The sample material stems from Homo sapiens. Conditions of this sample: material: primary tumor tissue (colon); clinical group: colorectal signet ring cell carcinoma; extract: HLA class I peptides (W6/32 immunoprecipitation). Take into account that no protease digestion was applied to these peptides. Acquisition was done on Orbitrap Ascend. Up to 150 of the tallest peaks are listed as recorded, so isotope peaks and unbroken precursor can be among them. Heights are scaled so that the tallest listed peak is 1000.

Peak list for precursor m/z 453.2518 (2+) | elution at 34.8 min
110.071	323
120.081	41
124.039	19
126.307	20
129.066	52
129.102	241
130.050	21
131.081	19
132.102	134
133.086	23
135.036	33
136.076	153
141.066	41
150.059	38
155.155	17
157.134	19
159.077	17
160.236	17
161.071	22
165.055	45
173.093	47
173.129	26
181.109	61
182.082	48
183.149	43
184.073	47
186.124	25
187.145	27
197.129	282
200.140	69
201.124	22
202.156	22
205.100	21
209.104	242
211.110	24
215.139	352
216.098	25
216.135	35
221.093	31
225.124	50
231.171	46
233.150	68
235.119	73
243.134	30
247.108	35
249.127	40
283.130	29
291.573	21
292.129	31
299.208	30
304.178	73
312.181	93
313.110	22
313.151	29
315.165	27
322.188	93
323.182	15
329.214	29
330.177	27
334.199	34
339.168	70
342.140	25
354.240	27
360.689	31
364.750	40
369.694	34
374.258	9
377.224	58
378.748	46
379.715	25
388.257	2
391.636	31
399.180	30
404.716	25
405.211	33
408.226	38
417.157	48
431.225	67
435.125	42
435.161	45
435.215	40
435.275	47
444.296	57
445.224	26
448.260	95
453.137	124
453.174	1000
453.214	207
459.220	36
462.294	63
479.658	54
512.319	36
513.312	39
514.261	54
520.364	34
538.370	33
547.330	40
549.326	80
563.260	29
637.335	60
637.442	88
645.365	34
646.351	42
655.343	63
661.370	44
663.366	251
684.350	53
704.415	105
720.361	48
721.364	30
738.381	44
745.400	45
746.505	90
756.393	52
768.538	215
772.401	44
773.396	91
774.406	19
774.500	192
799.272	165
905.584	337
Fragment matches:
ion	m/z
y1 +L	132.102
y2 +T	233.150
y3 +T	334.199
y4 +K	462.294
y5 +S	549.326
y6 +N	663.366
b2 +EL	243.134
y6-H2O	645.365
y6-H2O 2+	323.182
b2-H2O	225.124
b3-H2O	339.168
b6-H2O	655.343
b7-H2O	756.393
a2	215.139
Likeliest peptide: ELNSKTTL
Confidence: near certain, 99%
Runners-up: none found
Modifications: none
Formula: C38H68N10O15
Precursor error: +2.7 ppm
Intensity explained: 15%
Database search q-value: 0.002
Source protein: Glucose 1,6-bisphosphate synthase (PGM2L1, Q6PCE3)
Location: 251-258
Measured neutral mass: 904.489 Da